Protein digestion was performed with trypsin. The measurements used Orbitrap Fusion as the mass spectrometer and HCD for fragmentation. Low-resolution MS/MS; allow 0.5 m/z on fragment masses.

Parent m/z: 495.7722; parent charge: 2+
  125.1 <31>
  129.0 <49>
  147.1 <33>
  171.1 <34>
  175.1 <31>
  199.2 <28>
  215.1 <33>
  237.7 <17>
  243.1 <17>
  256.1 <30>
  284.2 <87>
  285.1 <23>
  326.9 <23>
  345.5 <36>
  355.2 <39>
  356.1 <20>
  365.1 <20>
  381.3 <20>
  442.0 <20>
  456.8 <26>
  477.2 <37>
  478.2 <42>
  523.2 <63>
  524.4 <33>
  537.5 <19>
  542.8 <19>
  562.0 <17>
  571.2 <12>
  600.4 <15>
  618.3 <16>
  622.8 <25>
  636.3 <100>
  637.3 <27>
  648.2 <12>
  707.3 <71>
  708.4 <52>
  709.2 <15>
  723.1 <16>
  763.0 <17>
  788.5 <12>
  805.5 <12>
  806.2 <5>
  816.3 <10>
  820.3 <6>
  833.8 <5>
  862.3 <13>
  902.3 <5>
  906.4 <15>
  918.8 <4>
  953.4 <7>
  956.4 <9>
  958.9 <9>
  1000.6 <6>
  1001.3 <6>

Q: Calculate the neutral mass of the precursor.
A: A neutral mass of 989.530 Da follows from (m/z − 1.00728) × 2.

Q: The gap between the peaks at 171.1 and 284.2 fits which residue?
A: The spacing of 113.1 matches leucine or isoleucine (L/I), whose residue mass is 113.1.

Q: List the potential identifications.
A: (ac)-AGLALSGFGR
How sure: 0.99

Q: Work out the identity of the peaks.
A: 636.3 (y6), 284.2 (b3), 707.3 (y7), 523.2 (y5), 355.2 (b4), 171.1 (b2), 215.1 (y2-NH3), 175.1 (y1), 256.1 (a3), 637.3 (y6 M+1), 618.3 (y6-H2O), 816.3 (b9), 820.3 (y8)

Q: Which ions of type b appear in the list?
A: b2, b3, b4 and b9.

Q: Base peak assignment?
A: You are looking at y6 at m/z 636.3, which corresponds to the last 6 residues (LSGFGR), charge 1+.

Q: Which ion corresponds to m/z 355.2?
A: The peak at m/z 355.2 belongs to b4, i.e. the first 4 residues (AGLA), charge 1+.

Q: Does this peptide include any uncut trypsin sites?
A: Zero missed sites.